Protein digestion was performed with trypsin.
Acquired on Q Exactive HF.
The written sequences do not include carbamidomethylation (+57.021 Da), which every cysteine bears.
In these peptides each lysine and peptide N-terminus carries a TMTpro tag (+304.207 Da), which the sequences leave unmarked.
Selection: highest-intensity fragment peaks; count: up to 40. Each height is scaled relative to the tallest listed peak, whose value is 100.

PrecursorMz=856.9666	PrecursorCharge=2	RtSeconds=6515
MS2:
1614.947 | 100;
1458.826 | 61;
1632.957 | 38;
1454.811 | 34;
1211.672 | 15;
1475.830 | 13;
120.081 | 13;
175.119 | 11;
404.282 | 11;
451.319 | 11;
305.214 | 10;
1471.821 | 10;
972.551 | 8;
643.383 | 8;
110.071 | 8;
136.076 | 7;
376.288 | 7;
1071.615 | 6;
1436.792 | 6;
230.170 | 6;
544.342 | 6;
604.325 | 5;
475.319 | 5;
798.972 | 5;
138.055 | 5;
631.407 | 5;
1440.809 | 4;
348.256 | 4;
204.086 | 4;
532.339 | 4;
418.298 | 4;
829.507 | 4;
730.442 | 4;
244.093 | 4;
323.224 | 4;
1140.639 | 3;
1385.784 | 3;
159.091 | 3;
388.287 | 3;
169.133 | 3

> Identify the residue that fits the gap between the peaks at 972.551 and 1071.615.
The step is 99.064; valine (V) has residue mass 99.068 and matches it.

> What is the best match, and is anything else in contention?
VAS(ph)VSLEGLNLAR - 99%

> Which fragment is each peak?
mz,ion
1211.672,y12-H3PO4
175.119,y1
404.282,b1
305.214,tag ion
972.551,y9
643.383,y6
376.288,a1
1071.615,y10
544.342,b3-H3PO4
475.319,b2
730.442,b5-H3PO4
1140.639,y11-H3PO4

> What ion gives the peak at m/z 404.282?
It is b1 at m/z 404.282: the first residue (V), charge 1+.

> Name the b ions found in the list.
b1 and b2.

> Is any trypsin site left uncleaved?
Zero missed sites.